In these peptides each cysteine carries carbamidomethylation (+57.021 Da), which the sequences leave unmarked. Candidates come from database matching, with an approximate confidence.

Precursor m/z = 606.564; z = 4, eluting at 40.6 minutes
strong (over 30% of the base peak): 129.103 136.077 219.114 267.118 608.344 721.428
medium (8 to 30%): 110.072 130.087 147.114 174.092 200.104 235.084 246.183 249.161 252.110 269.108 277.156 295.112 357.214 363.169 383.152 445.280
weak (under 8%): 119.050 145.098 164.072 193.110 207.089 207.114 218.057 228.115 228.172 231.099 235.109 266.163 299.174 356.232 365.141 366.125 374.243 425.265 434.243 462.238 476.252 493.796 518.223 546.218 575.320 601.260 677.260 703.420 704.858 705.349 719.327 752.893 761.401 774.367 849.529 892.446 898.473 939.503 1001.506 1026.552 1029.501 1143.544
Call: YMNHMQSLRFEHKLYAQVK (firm, 99%)
PTMs: none; Share of listed intensity explained: 68%; Backbone bonds with an ion: 11 of 18; Taxon: Homo sapiens; Precursor neutral mass: 2422.227 Da; Stretches of unproven order: Y1-M2, N3-H4, Q6-E11
Fragment matches: 110.072 -> H immonium; 129.103 -> y1-H2O; 130.087 -> y1-NH3; 136.077 -> Y immonium; 147.114 -> y1; 200.104 -> internal AQ; 207.114 -> internal YA-CO; 228.172 -> y2-H2O; 235.109 -> internal YA; 246.183 -> y2; 249.161 -> internal LY-CO; 252.110 -> internal NH; 266.163 -> internal HK; 267.118 -> a2; 269.108 -> internal HM; 277.156 -> internal LY; 295.112 -> b2; 299.174 -> internal AQV; 356.232 -> y3-H2O; 357.214 -> y3-NH3; 363.169 -> internal YAQ; 374.243 -> y3; 383.152 -> internal MNH; 425.265 -> y7^2; 445.280 -> y4; 462.238 -> internal YAQV; 476.252 -> internal LYAQ; 493.796 -> y8^2; 518.223 -> a4; 546.218 -> b4; 608.344 -> y5; 677.260 -> b5; 719.327 -> b11^2; 721.428 -> y6; 849.529 -> y7

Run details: This one is from Homo sapiens. The protease used was trypsin. Fragmentation type: HCD.